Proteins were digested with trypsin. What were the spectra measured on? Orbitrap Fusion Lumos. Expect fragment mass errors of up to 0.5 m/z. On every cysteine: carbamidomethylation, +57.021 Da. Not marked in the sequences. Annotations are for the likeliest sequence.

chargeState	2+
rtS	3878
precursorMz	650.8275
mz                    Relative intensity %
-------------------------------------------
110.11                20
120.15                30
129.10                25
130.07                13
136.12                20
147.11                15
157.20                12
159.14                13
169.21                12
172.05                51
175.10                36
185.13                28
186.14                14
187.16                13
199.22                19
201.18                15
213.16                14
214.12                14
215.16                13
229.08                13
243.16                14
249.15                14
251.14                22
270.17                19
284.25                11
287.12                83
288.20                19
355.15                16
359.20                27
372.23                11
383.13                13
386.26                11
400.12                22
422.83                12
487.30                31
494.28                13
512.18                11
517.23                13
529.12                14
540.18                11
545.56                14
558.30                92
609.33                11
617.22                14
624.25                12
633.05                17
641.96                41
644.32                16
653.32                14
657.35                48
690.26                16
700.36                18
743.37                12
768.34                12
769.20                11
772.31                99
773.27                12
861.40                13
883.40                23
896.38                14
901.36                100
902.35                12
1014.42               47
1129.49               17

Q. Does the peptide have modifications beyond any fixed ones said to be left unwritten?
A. Negative.

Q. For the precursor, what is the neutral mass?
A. 1299.640 Da [(m/z − 1.00728) × 2].

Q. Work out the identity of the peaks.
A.
172.05,b2
175.10,y1
270.17,y2-H2O
287.12,b3
288.20,y2
359.20,y3
372.23,a4
383.13,b4-NH3
400.12,b4
487.30,y4
512.18,b5-NH3
529.12,b5
558.30,y5
641.96,parent-H2O²⁺
644.32,b6
657.35,y6
743.37,b7
772.31,y7
773.27,y7 M+1
883.40,y8-H2O
901.36,y8
902.35,y8 M+1
1014.42,y9
1129.49,y10

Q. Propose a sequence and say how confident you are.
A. NGDLEDVAQALR [0.99]

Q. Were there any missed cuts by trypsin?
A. None present.